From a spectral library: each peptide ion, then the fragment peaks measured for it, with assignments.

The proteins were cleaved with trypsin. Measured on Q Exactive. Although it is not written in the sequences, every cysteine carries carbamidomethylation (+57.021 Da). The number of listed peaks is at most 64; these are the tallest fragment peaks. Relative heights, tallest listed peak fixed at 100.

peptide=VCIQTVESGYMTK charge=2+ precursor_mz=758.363
117.103 → 27
129.103 → 5 (y(1)-H2O+)
133.044 → 4 (immonium C(cam))
143.119 → 6
147.113 → 5 (y(1)+)
160.043 → 5
167.056 → 5
174.005 → 7
200.104 → 4
210.026 → 23
224.995 → 7
225.044 → 4
232.112 → 19 (a(2)+)
239.096 → 7
241.998 → 13
242.151 → 7 (IQ internal)
243.081 → 18
245.993 → 7
246.128 → 18 (CI-CO internal)
247.988 → 4
248.161 → 11 (y(2)+)
257.123 → 4
260.107 → 100 (b(2)+)
261.980 → 19
262.978 → 6
265.014 → 21
273.488 → 45
273.993 → 12
274.123 → 9 (CI internal)
274.486 → 12
281.961 → 5
282.182 → 17
299.063 → 28
313.932 → 4
325.186 → 4
355.072 → 8
359.030 → 14
373.192 → 15 (b(3)+)
379.203 → 11 (y(3)+)
402.181 → 9 (CIQ internal)
415.039 → 10
429.090 → 8
485.222 → 4
501.253 → 4 (b(4)+)
505.926 → 7
522.952 → 32
524.950 → 9
542.266 → 6 (y(4)+)
563.269 → 6 (y(10)-H2O++)
564.921 → 4
584.289 → 6 (b(5)-H2O+)
599.290 → 11 (y(5)+)
686.320 → 23 (y(6)+)
797.356 → 6 (y(7)-H2O+)
815.364 → 32 (y(7)+)
914.434 → 24 (y(8)+)
997.470 → 4 (y(9)-H2O+)
1015.481 → 54 (y(9)+)
1125.529 → 7 (y(10)-H2O+)
1126.517 → 23 (y(10)-NH3+)
1143.543 → 39 (y(10)+)
1144.564 → 18
1145.594 → 13
1256.626 → 40 (y(11)+)
Reliability: highly likely

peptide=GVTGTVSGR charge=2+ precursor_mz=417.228
60.045 → 8 (immonium S)
70.066 → 22
70.682 → 5
71.087 → 34
72.082 → 25 (immonium V)
74.061 → 25 (immonium T)
84.045 → 3
84.082 → 13
85.102 → 20
86.097 → 43
91.058 → 6
105.034 → 8
112.088 → 6 (immonium R-NH3)
120.082 → 9
123.045 → 6
129.103 → 100 (a(2)+)
130.087 → 4
131.082 → 3 (TG-CO internal)
136.076 → 41
146.997 → 7
147.114 → 9
157.098 → 45 (b(2)+)
157.135 → 6
159.077 → 9 (TG internal)
165.008 → 6
167.082 → 3
169.018 → 3
175.120 → 18 (y(1)+)
185.093 → 10
187.029 → 29
197.013 → 13
199.182 → 9
205.039 → 17
210.027 → 3
213.089 → 3
213.124 → 6
215.024 → 3
218.151 → 4
233.130 → 8
235.145 → 14
251.144 → 12 (y(5)-H2O++)
258.147 → 12 (b(3)+)
260.125 → 3 (TGT internal)
275.173 → 7
278.670 → 4
279.655 → 8 (y(6)-H2O++)
290.957 → 4
295.196 → 3
304.994 → 3
313.209 → 19
319.174 → 22 (y(3)+)
330.179 → 22 (y(7)-H2O++)
331.218 → 8
346.976 → 8
408.222 → 7 (parent-H2O++)
487.255 → 18
519.293 → 19 (y(5)+)
571.297 → 20
576.312 → 34 (y(6)+)
605.331 → 3
606.330 → 9
650.312 → 6
659.347 → 9 (b(8)+)
677.360 → 39 (y(7)+)
Reliability: almost certain

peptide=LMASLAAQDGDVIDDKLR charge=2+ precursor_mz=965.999
169.134 → 12
175.119 → 14 (y(1)+)
210.026 → 10
217.138 → 22 (a(2)+)
245.133 → 30 (b(2)+)
254.150 → 14 (ASL-H2O internal)
271.145 → 3
272.107 → 4
272.162 → 16 (ASL internal)
288.203 → 4 (y(2)+)
296.198 → 3
316.172 → 11 (b(3)+)
325.189 → 5
343.200 → 19 (ASLA internal)
367.237 → 8
385.193 → 27 (b(4)-H2O+)
385.243 → 8
403.202 → 20 (b(4)+)
414.237 → 4
416.299 → 27 (y(3)+)
427.242 → 10
438.273 → 8
456.231 → 10
456.281 → 7
470.285 → 3
474.241 → 9
488.294 → 10 (a(5)+)
498.279 → 15 (b(5)-H2O+)
516.290 → 11 (b(5)+)
531.328 → 30 (y(4)+)
542.307 → 4
545.280 → 8
559.335 → 4
569.316 → 13 (b(6)-H2O+)
573.305 → 4 (y(10)++)
587.325 → 12 (b(6)+)
613.339 → 3
628.813 → 3 (y(11)-NH3++)
646.357 → 19 (y(5)+)
672.850 → 5 (y(12)++)
708.365 → 9 (y(13)++)
759.437 → 15 (y(6)+)
764.905 → 5 (y(14)++)
808.422 → 19 (y(15)++)
843.937 → 22 (y(16)++)
858.506 → 26 (y(7)+)
901.441 → 4 (b(9)+)
956.979 → 5
957.504 → 9 (parent-NH3++)
973.532 → 3 (y(8)+)
1030.559 → 65 (y(9)+)
1073.504 → 3 (b(11)+)
1145.585 → 87 (y(10)+)
1255.636 → 10 (y(11)-H2O+)
1256.623 → 33 (y(11)-NH3+)
1273.645 → 53 (y(11)+)
1326.667 → 5 (y(12)-H2O+)
1344.683 → 97 (y(12)+)
1398.703 → 5 (y(13)-NH3+)
1415.720 → 100 (y(13)+)
1528.805 → 14 (y(14)+)
1529.778 → 8
1615.829 → 11 (y(15)+)
1686.866 → 14 (y(16)+)
Reliability: almost certain